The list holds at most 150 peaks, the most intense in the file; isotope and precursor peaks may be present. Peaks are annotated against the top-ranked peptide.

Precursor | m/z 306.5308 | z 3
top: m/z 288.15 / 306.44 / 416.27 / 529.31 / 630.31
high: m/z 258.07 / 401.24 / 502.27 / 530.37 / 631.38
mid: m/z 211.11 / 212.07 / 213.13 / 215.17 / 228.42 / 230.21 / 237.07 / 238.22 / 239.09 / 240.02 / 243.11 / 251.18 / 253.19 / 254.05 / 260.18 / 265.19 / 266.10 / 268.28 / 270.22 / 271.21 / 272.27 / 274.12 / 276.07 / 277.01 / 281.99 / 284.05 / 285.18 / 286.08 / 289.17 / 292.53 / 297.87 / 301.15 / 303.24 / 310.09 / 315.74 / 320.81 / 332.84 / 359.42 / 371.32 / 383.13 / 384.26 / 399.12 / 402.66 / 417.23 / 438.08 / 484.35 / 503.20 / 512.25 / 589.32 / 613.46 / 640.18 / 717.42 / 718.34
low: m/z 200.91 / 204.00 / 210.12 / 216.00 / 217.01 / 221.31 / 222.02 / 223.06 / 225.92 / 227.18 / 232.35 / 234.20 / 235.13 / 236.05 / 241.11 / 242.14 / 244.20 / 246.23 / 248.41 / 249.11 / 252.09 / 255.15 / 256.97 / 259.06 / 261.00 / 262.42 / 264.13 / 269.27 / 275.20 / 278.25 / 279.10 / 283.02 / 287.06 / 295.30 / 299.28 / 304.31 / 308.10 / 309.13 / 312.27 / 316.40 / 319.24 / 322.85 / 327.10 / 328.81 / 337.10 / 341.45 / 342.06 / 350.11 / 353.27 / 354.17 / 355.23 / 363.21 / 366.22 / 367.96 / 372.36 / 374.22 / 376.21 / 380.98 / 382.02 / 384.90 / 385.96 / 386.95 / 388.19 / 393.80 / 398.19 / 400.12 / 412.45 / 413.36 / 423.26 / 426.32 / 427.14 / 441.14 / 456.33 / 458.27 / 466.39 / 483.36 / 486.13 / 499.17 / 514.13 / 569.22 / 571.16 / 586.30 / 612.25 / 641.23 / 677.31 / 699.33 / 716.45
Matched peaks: 303.24 is y2 +RK | 416.27 is y3 +I | 529.31 is y4 +I | 265.19 is y4^2 | 630.31 is y5 +T | 315.74 is y5^2 | 717.42 is y6 +S | 359.42 is y6^2 | 402.66 is y7^2 +S | 288.15 is b3 +ISS | 502.27 is b5 +TI | 285.18 is y2-H2O | 260.18 is a3 | 417.23 is y3 isotope | 503.20 is b5 isotope | 530.37 is y4 isotope | 631.38 is y5 isotope | 718.34 is y6 isotope
Putative peptide: ISSTIIRK
Certainty: almost certain
PTMs: none
Chemical formula: C40H76N12O12
Calculated monoisotopic mass: 916.5706 Da
Precursor error: +0.0 ppm
Bonds covered: 6 of 7
Protein: ATP-dependent protease PrkA (prkA, P39134)
Organism: Bacillus subtilis
Neutral mass: 916.571 Da
Stretches of unproven order: R7-K8

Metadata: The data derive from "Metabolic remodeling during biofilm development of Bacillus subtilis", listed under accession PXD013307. The sample was sourced from Bacillus subtilis subsp. subtilis NCIB 3610 = ATCC 6051 = DSM 10. Sample details: strain: NCIB 3610; material: pellicle biofilm cells; time: 28 h. The enzyme used for digestion was trypsin. Fragmented using HCD. Fragment masses are of low resolution, good to about 0.5 m/z.